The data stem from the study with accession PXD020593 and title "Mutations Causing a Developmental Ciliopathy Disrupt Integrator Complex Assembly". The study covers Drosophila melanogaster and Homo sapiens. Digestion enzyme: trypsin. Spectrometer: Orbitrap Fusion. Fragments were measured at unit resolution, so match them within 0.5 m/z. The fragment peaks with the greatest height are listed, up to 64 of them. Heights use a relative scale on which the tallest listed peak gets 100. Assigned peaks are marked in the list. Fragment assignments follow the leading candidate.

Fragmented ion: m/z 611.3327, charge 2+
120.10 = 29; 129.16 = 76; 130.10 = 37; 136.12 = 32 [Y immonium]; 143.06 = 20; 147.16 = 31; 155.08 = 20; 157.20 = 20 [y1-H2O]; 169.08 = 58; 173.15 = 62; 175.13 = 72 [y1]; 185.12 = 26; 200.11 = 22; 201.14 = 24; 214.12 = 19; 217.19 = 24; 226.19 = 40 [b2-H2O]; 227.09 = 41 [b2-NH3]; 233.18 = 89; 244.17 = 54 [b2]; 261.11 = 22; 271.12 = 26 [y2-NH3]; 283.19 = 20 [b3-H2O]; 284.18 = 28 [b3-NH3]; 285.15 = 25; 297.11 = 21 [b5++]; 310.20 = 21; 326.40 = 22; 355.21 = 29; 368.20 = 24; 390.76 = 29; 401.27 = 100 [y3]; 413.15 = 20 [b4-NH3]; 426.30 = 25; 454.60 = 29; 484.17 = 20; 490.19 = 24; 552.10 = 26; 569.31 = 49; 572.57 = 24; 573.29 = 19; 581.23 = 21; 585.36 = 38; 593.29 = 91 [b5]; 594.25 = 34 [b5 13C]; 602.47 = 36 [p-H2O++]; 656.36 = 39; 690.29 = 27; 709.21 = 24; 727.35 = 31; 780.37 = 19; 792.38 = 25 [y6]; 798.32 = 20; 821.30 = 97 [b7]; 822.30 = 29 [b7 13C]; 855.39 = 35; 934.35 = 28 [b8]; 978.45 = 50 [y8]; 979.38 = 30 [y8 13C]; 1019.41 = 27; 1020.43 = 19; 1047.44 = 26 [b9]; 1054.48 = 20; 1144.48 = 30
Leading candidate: SRGEYIDLLR
How sure: confident
Modifications: none | Formula: C53H88N16O17 | Bonds covered: 6 of 9 | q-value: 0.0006 | Protein: LD11307p (Dmel\CG8545, A1Z909) | Residues: 313-322 | Protein's organism: Drosophila melanogaster